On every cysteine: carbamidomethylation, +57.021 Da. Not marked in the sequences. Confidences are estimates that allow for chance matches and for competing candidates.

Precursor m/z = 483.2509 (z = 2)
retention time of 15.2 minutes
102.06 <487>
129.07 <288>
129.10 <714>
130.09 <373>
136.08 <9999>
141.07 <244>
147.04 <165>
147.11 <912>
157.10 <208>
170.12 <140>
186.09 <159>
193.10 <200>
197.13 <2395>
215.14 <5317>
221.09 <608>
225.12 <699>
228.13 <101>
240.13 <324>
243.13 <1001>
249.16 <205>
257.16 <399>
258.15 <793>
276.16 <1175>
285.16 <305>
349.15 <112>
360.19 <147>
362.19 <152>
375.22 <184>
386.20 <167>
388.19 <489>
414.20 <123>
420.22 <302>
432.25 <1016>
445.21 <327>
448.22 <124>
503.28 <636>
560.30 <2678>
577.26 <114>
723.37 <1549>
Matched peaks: a1 = 102.06; internal GA = 129.07; y1-18 = 129.10; y1-17 = 130.09; Imm-Y = 136.08; y1 = 147.11; internal GV = 157.10; internal GAG = 186.09; internal YG-28 = 193.10; a2 = 215.14; internal YG = 221.09; b2-18 = 225.12; internal AGV = 228.13; b2 = 243.13; y2-18 = 258.15; y2 = 276.16; internal GAGV = 285.16; internal YGAG = 349.15; y7^2+ = 362.19; y3 = 375.22; b3-18 = 388.19; y4 = 432.25; b4-18 = 445.21; y5 = 503.28; y6 = 560.30; y7 = 723.37
First choice: ELYGAGVEK (very high, 99%)
Molecular formula: C43H68N10O15; Precursor error: +0.7 ppm; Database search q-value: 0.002; Residues whose order the peaks leave open: E1-L2

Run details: The biological material was derived from Xenopus laevis. Experimental condition: material: egg extract replicating chromatin; fraction: band 09. The protease here was trypsin. Measured on Orbitrap Fusion Lumos.